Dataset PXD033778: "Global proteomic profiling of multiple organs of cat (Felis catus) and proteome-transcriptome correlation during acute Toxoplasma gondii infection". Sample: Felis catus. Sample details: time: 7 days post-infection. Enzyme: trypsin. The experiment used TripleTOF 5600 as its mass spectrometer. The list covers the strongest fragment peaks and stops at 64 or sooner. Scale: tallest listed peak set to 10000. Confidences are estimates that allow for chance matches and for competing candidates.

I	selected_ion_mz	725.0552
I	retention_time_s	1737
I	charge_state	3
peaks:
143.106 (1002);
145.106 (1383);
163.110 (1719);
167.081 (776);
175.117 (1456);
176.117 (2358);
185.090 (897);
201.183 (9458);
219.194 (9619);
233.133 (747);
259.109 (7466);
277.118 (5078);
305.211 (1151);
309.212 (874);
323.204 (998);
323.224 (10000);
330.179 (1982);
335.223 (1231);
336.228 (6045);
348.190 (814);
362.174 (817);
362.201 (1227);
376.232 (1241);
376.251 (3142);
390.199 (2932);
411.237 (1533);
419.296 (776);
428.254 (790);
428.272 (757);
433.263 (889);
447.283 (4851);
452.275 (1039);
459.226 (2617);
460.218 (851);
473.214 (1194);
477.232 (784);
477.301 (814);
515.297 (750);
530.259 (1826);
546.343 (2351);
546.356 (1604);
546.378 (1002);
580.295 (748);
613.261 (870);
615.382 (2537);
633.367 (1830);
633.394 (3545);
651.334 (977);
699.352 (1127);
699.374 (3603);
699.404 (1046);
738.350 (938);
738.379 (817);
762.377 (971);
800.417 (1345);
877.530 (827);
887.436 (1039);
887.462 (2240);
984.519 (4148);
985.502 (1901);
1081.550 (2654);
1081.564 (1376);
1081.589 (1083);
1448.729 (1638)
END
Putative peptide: (itraq8)-AAVSPFQSPPSTPSSPGVR
Conf.: 99%
Modified residues: an iTRAQ 8-plex tag on the N-terminus; Monoisotopic mass: 2172.1482 Da; Precursor mass error: -2.0 ppm; Backbone bonds with an ion: 12 of 18; Order taken from the database: P5-S8, P13-S14, P16-V18
Peak assignments: 175.117 y1, 305.211 intact tag, 376.251 b1, 411.237 y4-NH3, 419.296 a2, 428.254 y4, 447.283 b2, 460.218 int(SPFQ), 515.297 y5, 546.356 b3, 615.382 b4-H2O, 633.394 b4, 699.374 y7, 762.377 y15-NH3²⁺, 800.417 y8, 887.462 y9, 984.519 y10, 1081.564 y11